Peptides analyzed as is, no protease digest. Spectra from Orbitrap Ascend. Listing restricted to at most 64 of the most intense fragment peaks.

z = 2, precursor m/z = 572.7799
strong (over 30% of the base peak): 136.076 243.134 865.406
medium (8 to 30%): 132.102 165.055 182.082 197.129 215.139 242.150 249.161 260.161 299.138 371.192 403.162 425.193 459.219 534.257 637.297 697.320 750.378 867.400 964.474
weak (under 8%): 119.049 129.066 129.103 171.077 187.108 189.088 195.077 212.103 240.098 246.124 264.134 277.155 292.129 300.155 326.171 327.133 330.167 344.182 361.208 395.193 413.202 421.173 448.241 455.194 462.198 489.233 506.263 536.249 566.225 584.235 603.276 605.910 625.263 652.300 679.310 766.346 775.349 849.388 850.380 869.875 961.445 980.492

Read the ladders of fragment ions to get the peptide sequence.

Charge 2+ and m/z 572.7799 put the neutral mass of the precursor at 1143.545 Da.

y ladder (C-terminus first), start = water + proton (19.018):
y1 132.102: +113.084 = L/I
y2 260.161: +128.059 = Q
y3 361.208: +101.047 = T
y4 448.241: +87.033 = S
Step from the last y ion to MH+: 696.31 = a gap of unknown composition

b ions in order from the N-terminus, measured from a proton (1.007):
b2 243.134: +242.127 = perhaps E + L/I, or K + N (order unknown)
b3 371.192: +128.058 = Q
b4 534.257: +163.065 = Y
b5 697.320: +163.063 = Y

Putting the steps together: [242.127]QYYSTQL. This is not a full sequence. L = Leu or Ile.

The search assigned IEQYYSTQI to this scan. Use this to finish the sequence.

Gap 242.127 -> IE (242.127)
The whole peptide comes to 1143.545 Da, against 1143.545 measured.

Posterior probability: 99%
Assignments: 132.102 (y1), 260.161 (y2), 361.208 (y3), 448.241 (y4), 243.134 (b2), 371.192 (b3), 534.257 (b4), 697.320 (b5), 242.150 (y2-H2O), 344.182 (y3-NH3), 679.310 (b5-H2O), 766.346 (b6-H2O), 215.139 (a2), 506.263 (a4), 403.162 (internal EQY-H2O), 421.173 (internal EQY), 455.194 (internal QYY), 584.235 (internal EQYY), 136.076 (immonium Y)